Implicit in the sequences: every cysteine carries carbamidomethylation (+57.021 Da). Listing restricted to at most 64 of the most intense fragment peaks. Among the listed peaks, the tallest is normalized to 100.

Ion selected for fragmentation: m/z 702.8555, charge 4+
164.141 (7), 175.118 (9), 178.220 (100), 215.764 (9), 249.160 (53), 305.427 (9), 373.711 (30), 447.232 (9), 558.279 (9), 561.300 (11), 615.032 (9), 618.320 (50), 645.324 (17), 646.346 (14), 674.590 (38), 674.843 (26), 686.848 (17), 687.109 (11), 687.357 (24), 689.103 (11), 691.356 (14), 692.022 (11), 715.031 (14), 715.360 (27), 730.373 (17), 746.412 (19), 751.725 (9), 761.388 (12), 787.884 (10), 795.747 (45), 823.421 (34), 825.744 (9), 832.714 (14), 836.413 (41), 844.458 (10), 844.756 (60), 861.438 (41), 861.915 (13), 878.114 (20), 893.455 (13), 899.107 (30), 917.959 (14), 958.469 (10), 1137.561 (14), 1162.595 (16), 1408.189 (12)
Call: LYM[+15.9949]K[+114.0429]ARPFPDGLAEDIDKGEVSAR (confidence 99%)
Formula: C122H194N34O40S; Monoisotopic mass: 2807.3912 Da; Precursor error: +0.6 ppm; Explained intensity: 54%; Order not fixed by the main ion series: P7-F8, G11-L12, A13-D15, E20-A23
Annotated peaks:
164.141 7 unassigned
175.118 9 y1
178.220 100 unassigned
215.764 9 unassigned
249.160 53 a2
305.427 9 unassigned
373.711 30 y7²⁺
447.232 9 b6²⁺
558.279 9 unassigned
561.300 11 y5
615.032 9 unassigned
618.320 50 y6
645.324 17 y12²⁺
646.346 14 unassigned
674.590 38 unassigned
674.843 26 unassigned
686.848 17 unassigned
687.109 11 unassigned
687.357 24 unassigned
689.103 11 unassigned
691.356 14 y19³⁺
692.022 11 unassigned
715.031 14 y20³⁺
715.360 27 y20³⁺ M+1
730.373 17 y14²⁺
746.412 19 y7
751.725 9 unassigned
761.388 12 unassigned
787.884 10 y15²⁺
795.747 45 y21³⁺
823.421 34 unassigned
825.744 9 unassigned
832.714 14 unassigned
836.413 41 y16²⁺
844.458 10 unassigned
844.756 60 y22³⁺
861.438 41 y8
861.915 13 unassigned
878.114 20 unassigned
893.455 13 b6
899.107 30 y23³⁺
917.959 14 b15²⁺
958.469 10 y18²⁺
1137.561 14 unassigned
1162.595 16 unassigned
1408.189 12 unassigned

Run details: Organism of origin: Homo sapiens. Conditions of this sample: strain: HEK293T; material: cells; genotype: mysterin RING finger mutant (H4014N) overexpression; extract: K-ε-GG ubiquitin remnant peptide enrichment. Enzymatic digestion was performed using trypsin. Mass spectrometer Orbitrap Fusion Lumos, fragmentation HCD.